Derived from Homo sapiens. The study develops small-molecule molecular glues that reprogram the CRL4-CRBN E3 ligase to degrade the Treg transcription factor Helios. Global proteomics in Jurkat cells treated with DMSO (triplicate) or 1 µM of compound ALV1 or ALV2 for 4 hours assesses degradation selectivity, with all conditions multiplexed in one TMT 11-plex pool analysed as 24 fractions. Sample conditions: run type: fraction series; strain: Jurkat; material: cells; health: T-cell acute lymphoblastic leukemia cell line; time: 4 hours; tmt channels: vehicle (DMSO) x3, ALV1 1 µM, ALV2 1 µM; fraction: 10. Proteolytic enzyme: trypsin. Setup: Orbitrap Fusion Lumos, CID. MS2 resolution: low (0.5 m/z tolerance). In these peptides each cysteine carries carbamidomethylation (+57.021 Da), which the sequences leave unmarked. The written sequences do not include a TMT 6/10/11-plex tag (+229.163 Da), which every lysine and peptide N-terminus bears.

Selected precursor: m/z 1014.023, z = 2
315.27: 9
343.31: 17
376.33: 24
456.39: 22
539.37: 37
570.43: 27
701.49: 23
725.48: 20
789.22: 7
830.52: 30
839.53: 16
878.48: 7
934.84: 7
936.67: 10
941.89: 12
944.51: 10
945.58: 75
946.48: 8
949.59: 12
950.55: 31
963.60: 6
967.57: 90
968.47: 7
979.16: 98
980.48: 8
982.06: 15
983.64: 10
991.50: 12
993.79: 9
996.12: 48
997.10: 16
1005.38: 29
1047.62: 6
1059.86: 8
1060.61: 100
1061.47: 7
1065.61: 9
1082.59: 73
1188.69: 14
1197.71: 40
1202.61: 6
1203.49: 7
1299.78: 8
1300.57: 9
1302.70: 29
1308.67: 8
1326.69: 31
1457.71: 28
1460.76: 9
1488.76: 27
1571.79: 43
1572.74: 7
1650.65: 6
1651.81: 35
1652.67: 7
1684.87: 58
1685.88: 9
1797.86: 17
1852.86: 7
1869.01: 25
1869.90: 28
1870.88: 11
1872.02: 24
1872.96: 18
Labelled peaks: 376.33 y(1), 539.37 y(2), 725.48 y(3), 839.53 y(4), 967.57 y(5), 1082.59 y(6), 1197.71 y(7), 1326.69 y(8), 1457.71 y(9), 1571.79 y(10), 1684.87 y(11), 343.31 b(1), 456.39 b(2), 570.43 b(3), 701.49 b(4), 830.52 b(5), 945.58 b(6), 1060.61 b(7), 1188.69 b(8), 1302.70 b(9), 1488.76 b(10), 1651.81 b(11), 949.59 y(5)-H2O, 950.55 y(5)-NH3, 1065.61 y(6)-NH3, 1308.67 y(8)-H2O, 315.27 a(1), 1460.76 a(10), 1005.38 precursor-H2O 2+, 946.48 b(6) iso1, 968.47 y(5) iso1, 1061.47 b(7) iso1, 1572.74 y(10) iso1, 1652.67 b(11) iso1, 1685.88 y(11) iso1
Proposed peptide: ILNMEDDQNWYK, 0.99
Molecular formula: C85[13C]8H141N19[15N]2O27S
Monoisotopic mass: 2026.0236 Da
Share of listed intensity explained: 69%
Bond coverage: 11 of 11
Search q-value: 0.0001
Precursor neutral mass: 2026.031 Da